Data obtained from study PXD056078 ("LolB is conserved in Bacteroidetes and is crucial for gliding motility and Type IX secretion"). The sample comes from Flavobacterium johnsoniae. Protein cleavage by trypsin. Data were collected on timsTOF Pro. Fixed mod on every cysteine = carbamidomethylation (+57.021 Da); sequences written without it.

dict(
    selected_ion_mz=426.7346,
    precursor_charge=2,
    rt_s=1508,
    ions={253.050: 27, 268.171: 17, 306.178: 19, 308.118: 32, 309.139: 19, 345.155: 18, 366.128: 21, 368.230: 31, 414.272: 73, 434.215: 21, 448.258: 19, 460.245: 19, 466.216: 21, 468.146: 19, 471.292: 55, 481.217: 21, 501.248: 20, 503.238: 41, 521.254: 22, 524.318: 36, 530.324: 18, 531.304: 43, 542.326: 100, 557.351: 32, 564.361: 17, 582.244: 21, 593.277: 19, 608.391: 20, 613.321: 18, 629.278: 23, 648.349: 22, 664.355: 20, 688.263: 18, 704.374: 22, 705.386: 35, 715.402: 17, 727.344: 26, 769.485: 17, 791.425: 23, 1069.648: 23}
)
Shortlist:
#1 FYAGPGLK, firm, 99%
PTMs: none
Chemical formula: C42H61N9O10
Error: +0.6 ppm
Intensity explained: 26%
Bonds covered: 5 of 7
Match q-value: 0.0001
Organism: Flavobacterium johnsoniae
Matched peaks:
m/z 414.272: y4
m/z 471.292: y5
m/z 542.326: y6
m/z 705.386: y7
m/z 593.277: b6